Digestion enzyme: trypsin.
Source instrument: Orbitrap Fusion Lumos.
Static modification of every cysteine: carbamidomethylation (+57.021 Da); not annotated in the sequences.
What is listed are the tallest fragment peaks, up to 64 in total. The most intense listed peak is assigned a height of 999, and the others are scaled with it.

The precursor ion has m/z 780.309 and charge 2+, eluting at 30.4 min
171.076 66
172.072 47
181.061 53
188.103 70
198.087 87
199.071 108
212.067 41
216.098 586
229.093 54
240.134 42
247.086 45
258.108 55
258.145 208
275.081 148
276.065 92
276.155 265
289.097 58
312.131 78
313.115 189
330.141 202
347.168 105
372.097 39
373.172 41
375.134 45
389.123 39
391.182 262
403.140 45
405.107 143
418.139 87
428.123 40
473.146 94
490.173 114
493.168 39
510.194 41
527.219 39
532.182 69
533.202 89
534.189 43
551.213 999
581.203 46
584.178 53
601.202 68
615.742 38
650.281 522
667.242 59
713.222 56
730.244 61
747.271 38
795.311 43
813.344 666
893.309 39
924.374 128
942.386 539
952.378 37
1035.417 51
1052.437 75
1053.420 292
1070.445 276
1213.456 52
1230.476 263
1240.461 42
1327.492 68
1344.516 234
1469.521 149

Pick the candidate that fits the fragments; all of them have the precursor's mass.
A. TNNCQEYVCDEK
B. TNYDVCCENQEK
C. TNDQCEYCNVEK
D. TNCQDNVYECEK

A fits best.

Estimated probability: 0.99
Annotation:
a2: 188.103
b2-H2O: 198.087
b2-NH3: 199.071
b2: 216.098
int. NN: 229.093
int. NC-CO: 247.086
int. QE: 258.108
y2-H2O: 258.145
int. NC: 275.081
int. CD: 276.065
y2: 276.155
int. CQ: 289.097
b3-H2O: 312.131
b3-NH3: 313.115
b3: 330.141
y3-H2O: 373.172
int. VCD: 375.134
int. NNC: 389.123
y3: 391.182
int. NCQ: 403.140
int. CDE: 405.107
int. CQE: 418.139
b4-NH3: 473.146
b4: 490.173
int. NCQE: 532.182
y4-H2O: 533.202
y4-NH3: 534.189
y4: 551.213
int. CQEY: 581.203
b5-NH3: 601.202
y9(2+): 615.742
y5: 650.281
b6-NH3: 730.244
b6: 747.271
y6: 813.344
b7-NH3: 893.309
y7-H2O: 924.374
y7: 942.386
y8-H2O: 1052.437
y8-NH3: 1053.420
y8: 1070.445
y9-NH3: 1213.456
y9: 1230.476
y10-NH3: 1327.492
y10: 1344.516